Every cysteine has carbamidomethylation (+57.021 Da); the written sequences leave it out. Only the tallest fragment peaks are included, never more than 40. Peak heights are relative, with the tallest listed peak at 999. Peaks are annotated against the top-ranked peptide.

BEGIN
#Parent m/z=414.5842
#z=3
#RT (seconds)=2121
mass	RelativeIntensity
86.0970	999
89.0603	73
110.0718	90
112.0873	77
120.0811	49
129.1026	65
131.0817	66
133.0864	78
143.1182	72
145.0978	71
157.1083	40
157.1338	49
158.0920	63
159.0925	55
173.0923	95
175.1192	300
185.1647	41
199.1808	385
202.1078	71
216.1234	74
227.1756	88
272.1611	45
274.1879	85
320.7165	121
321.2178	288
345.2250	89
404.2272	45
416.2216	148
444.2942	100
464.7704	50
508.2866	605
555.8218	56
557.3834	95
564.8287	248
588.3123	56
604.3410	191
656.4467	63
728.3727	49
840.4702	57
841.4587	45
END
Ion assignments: y1 +R = 175.1192 | y3 +GL = 345.2250 | y5 +NE = 588.3123 | y8++ +ALR = 464.7704 | y9++ +S = 508.2866 | y10++ +L = 564.8287 | b2 +LL = 227.1756 | y1-H2O = 157.1083 | y1-NH3 = 158.0920 | y7-NH3 = 840.4702 | y10-H2O++ = 555.8218 | a2 = 199.1808 | int(LSA) = 272.1611 | immonium L/I = 86.0970 | immonium R-NH3 = 112.0873
Assignment: LLSALRNEGLR
Posterior probability: 99%
Modified residues: none
Elemental formula: C53H96N18O16
Precursor mass error: +4.5 ppm
Explained intensity: 59%
Backbone bonds with an ion: 6 of 10
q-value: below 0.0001
Observed mass: 1240.731 Da
Residues whose order the peaks leave open: A4-R6, N7-E8, G9-L10

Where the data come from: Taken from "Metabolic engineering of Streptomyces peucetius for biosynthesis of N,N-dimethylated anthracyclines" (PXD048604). Sample species: Streptomyces peucetius subsp. caesius. Cleaved with trypsin. Instrument: Q Exactive HF, HCD.